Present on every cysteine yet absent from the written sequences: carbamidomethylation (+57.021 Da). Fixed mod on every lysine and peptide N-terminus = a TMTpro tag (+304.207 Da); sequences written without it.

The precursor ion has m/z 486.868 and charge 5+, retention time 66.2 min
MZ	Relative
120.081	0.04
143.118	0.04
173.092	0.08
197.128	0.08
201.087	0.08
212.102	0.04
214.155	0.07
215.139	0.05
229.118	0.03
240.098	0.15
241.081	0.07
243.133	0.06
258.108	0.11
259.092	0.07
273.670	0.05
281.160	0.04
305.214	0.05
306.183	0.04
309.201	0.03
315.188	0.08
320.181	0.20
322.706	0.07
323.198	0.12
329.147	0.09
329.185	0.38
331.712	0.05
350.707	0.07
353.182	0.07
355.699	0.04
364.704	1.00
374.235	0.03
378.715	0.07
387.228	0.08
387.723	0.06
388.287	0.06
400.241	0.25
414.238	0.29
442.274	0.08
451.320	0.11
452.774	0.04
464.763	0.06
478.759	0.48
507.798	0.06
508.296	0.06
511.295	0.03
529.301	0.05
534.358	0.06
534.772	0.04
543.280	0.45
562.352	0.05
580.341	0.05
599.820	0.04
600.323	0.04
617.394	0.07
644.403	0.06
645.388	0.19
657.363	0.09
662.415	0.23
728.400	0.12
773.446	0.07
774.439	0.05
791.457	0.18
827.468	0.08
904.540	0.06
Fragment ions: y1 +K (451.32) | y2 +T[Dehydrated] (534.36) | y3 +Q (662.42) | y3²⁺ (331.71) | y4 +E (791.46) | y5 +L (904.54) | y5²⁺ (452.77) | b1 +H (442.27) | b2 +S (529.30) | b3 +Q (657.36) | b3²⁺ (329.19) | b4 +A (728.40) | b4²⁺ (364.70) | b5 +V (827.47) | b5²⁺ (414.24) | b6²⁺ +E (478.76) | b7²⁺ +E (543.28) | b8²⁺ +L (599.82) | y3-H2O (644.40) | y3-NH3 (645.39) | y3-H2O²⁺ (322.71) | y3-NH3²⁺ (323.20) | y4-H2O (773.45) | y4-H2O²⁺ (387.23) | y4-NH3²⁺ (387.72) | y6-H2O²⁺ (507.80) | y6-NH3²⁺ (508.30) | b2-H2O (511.30) | b3-H2O²⁺ (320.18) | b4-H2O²⁺ (355.70) | b7-NH3²⁺ (534.77) | int AE-CO (173.09) | int AE (201.09) | int QT[Dehydrated] (212.10) | int EL-CO (215.14) | int VE (229.12) | int EQ-H2O (240.10) | int EE-H2O (241.08) | int EL (243.13) | int EQ (258.11) | int EE (259.09) | int AEQ (329.15) | cleaved tag (305.21) | b8²⁺ iso1 (600.32)
Proposed peptides: {"HSQAVEELAEQLEQT[Dehydrated]K": "very likely"}
Modifications: dehydration on T15
Calculated mass: 2429.3047 Da
Bond coverage: 13 of 15
Protein match: Myosin-9 (MYH9, P35579)
Protein positions: 1194-1209
Taxon: Homo sapiens
Order not fixed by the main ion series: A9-Q11

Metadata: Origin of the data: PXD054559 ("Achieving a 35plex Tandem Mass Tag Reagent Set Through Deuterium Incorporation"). Sample from Homo sapiens. The sample: material: cells. Protease used: trypsin. Fragmentation used: HCD.